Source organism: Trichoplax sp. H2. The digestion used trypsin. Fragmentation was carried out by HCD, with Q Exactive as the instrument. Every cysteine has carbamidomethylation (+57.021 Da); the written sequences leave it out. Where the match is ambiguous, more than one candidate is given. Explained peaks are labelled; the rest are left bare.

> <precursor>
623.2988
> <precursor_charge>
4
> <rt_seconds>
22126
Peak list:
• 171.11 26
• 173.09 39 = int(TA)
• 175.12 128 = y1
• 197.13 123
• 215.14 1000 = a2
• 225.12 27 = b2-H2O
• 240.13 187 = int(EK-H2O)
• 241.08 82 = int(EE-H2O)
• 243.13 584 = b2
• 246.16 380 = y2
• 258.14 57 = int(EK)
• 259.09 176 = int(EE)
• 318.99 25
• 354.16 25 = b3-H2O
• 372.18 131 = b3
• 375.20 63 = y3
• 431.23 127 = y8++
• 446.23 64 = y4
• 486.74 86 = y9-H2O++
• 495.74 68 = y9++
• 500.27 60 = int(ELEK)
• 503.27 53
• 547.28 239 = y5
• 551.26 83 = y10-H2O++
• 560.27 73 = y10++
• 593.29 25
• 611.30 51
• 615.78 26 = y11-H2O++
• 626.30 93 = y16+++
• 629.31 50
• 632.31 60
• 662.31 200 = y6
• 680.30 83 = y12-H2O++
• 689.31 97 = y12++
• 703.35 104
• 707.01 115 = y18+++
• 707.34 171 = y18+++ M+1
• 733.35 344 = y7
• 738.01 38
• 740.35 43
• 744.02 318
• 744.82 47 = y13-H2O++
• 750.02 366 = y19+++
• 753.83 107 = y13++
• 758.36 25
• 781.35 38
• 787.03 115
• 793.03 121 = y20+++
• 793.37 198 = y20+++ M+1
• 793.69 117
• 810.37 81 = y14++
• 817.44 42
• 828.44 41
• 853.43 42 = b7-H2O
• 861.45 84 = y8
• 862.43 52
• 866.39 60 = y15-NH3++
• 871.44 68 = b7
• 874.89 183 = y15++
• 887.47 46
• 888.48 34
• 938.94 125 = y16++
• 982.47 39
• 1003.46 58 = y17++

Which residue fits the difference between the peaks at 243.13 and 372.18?
The match is glutamate (E): gap 129.05, residue mass 129.04.

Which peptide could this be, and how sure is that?
  LEELEKELEEEEEKADTAEAR | 99%

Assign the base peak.
For m/z 215.14, the assignment is a2: the first 2 residues (LE), charge 1+, minus CO.

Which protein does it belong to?
Tropomyosin (TRIADDRAFT_60383, B3S827, Trichoplax adhaerens), residues 127 to 147.

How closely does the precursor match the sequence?
That is an error of +0.2 ppm, since the calculated m/z is 623.2987.

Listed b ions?
b2, b3 and b7.